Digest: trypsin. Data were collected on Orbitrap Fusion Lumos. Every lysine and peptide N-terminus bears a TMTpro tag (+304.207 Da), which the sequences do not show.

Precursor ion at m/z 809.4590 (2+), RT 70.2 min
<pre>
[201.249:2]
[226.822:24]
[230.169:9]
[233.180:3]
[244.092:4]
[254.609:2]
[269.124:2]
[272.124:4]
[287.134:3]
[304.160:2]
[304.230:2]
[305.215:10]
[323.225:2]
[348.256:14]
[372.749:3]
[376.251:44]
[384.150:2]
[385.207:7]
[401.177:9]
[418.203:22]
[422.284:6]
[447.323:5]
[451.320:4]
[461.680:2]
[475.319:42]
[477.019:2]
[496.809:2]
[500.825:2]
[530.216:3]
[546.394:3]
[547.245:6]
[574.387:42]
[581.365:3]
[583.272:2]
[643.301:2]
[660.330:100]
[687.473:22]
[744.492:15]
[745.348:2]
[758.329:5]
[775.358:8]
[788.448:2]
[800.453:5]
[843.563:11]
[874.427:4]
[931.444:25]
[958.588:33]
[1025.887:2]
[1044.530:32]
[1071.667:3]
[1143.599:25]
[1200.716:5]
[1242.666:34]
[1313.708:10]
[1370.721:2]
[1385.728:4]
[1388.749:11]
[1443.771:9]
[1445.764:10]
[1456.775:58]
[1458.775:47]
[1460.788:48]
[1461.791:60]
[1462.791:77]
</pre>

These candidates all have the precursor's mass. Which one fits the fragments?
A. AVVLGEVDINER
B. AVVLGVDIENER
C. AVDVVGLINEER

Answer: B
Totals of matched b and y ions: 13 for A, 19 for B and 9 for C.

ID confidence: 99%
Peak labels: 244.092 internal EN, 272.124 internal GVD, 287.134 y2-NH3+, 304.160 y2+, 305.215 cleaved tag, 348.256 a1+, 376.251 b1+, 385.207 internal LGVD, 401.177 y3-NH3+, 418.203 y3+, 447.323 a2+, 475.319 b2+, 530.216 y4-NH3+, 546.394 a3+, 547.245 y4+, 574.387 b3+, 643.301 y5-NH3+, 660.330 y5+, 687.473 b4+, 744.492 b5+, 758.329 y6-NH3+, 775.358 y6+, 800.453 precursor-H2O++, 843.563 b6+, 874.427 y7+, 931.444 y8+, 958.588 b7+, 1044.530 y9+, 1071.667 b8+, 1143.599 y10+, 1200.716 b9+, 1242.666 y11+